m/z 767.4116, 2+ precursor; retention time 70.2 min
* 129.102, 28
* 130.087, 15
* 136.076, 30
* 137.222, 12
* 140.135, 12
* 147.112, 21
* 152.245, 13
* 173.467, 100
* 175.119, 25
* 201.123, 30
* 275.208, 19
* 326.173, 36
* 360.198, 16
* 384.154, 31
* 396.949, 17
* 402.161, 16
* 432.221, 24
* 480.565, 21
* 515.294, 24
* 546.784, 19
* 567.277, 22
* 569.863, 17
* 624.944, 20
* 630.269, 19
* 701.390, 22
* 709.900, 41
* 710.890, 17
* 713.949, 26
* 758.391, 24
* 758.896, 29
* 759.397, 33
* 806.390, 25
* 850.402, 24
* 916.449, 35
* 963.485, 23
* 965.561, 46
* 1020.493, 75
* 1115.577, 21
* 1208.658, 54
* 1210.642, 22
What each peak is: 129.102 [y1-18], 130.087 [y1-17], 136.076 [imm Y], 147.112 [y1], 275.208 [y2], 326.173 [b3], 701.390 [y12-17^2], 709.900 [y12^2], 758.896 [parent-17^2], 759.397 [parent-17^2 M+1], 965.561 [y8], 1208.658 [y10]
Top hit: DPLNETVVDLYKK
Reliability: probable
Alternative assignments: none close
Modified residues: none | Monoisotopic mass: 1532.8086 Da | Error: +0.0 ppm | Share of listed intensity explained: 34% | Bond coverage: 5 of 12 | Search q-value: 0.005 | Precursor neutral mass: 1532.809 Da

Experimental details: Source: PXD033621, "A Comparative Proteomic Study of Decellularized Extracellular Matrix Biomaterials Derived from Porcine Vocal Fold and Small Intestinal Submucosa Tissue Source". Organism of origin: Sus scrofa. Experimental condition: material: vocal fold; treatment: decellularized. The protease used was trypsin. Which instrument? Orbitrap Fusion.